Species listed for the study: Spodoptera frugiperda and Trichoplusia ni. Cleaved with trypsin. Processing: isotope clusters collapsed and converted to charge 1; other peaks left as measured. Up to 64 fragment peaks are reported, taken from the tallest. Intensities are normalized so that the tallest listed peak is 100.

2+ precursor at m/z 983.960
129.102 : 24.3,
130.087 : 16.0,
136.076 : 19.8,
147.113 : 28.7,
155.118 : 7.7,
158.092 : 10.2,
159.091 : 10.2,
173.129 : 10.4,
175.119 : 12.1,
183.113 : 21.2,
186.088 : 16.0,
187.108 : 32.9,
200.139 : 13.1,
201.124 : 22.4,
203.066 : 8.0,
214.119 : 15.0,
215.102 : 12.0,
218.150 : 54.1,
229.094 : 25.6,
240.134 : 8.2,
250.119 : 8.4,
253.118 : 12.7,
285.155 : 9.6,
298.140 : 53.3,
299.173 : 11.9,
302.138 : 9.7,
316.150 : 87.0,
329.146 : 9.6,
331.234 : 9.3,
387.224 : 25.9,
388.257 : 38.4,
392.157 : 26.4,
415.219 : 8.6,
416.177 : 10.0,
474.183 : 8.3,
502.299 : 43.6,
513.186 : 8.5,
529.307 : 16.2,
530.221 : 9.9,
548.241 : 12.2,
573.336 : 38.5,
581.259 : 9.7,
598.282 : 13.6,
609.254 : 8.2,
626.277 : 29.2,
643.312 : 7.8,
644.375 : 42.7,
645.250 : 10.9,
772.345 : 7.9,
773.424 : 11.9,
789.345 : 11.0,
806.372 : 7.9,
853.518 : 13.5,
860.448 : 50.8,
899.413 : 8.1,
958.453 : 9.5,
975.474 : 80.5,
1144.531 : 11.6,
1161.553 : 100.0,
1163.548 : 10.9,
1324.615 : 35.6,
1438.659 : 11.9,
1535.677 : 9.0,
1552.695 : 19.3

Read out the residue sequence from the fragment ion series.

Precursor m/z 983.960, charge 2+, neutral mass 1965.905 Da.

y ladder, starting at 19.018 for water plus a proton, read from the C-terminus:
y1 147.113: +128.095 = K
y2 218.150: +71.037 = A
y3 331.234: +113.084 = L/I
y4 388.257: +57.023 = G
y5 502.299: +114.042 = N
y6 573.336: +71.037 = A
y7 644.375: +71.039 = A
y9 860.448: +216.073 = a gap, perhaps D + T, or E + S
y10 975.474: +115.026 = D
y11 1161.553: +186.079 = W
y12 1324.615: +163.062 = Y
y13 1438.659: +114.044 = N
y14 1552.695: +114.036 = N
Step from the final y ion to the whole peptide (MH+): 414.22 = a gap of unknown composition

b ladder, read from the N-terminal end, beginning with a proton (1.007):
b2 201.124: +200.117 = a gap, perhaps L/I + S, or T + V
b3 316.150: +115.026 = D
b4 415.219: +99.069 = V
b6 643.312: +228.093 = a gap, perhaps D + L/I, or E + V, or M + P, or N + N
b7 806.372: +163.060 = Y

Together the steps give <200.117>DVNNYWD<216.073>AANGLAK, with each open stretch written as its mass. L = Leu or Ile.

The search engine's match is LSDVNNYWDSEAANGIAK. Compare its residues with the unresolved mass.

LS weighs 200.116, for the gap of 200.117.
SE weighs 216.075, for the gap of 216.073.
The peptide's calculated mass is 1965.907 Da.

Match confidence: confident, 99%
Identified fragments:
| m/z | ion |
|---|---|
| 129.10 | y1-H2O |
| 130.09 | y1-NH3 |
| 136.08 | Y immonium |
| 147.11 | y1 |
| 158.09 | int. AN-CO |
| 159.09 | W immonium |
| 173.13 | a2 |
| 183.11 | b2-H2O |
| 186.09 | int. AN |
| 187.11 | int. DV-CO |
| 200.14 | y2-H2O |
| 201.12 | b2 |
| 203.07 | int. SD |
| 214.12 | int. VN |
| 215.10 | int. DV |
| 218.15 | y2 |
| 229.09 | int. NN |
| 285.16 | int. NGI |
| 298.14 | b3-H2O |
| 316.15 | b3 |
| 329.15 | int. DVN |
| 331.23 | y3 |
| 387.22 | a4 |
| 388.26 | y4 |
| 392.16 | int. NNY |
| 415.22 | b4 |
| 416.18 | int. SDVN |
| 502.30 | y5 |
| 573.34 | y6 |
| 626.28 | b6-NH3 |
| 643.31 | b6 |
| 644.38 | y7 |
| 789.35 | b7-NH3 |
| 806.37 | b7 |
| 860.45 | y9 |
| 958.45 | y10-NH3 |
| 975.47 | y10 |
| 1144.53 | y11-NH3 |
| 1161.55 | y11 |
| 1324.62 | y12 |
| 1438.66 | y13 |
| 1535.68 | y14-NH3 |
| 1552.70 | y14 |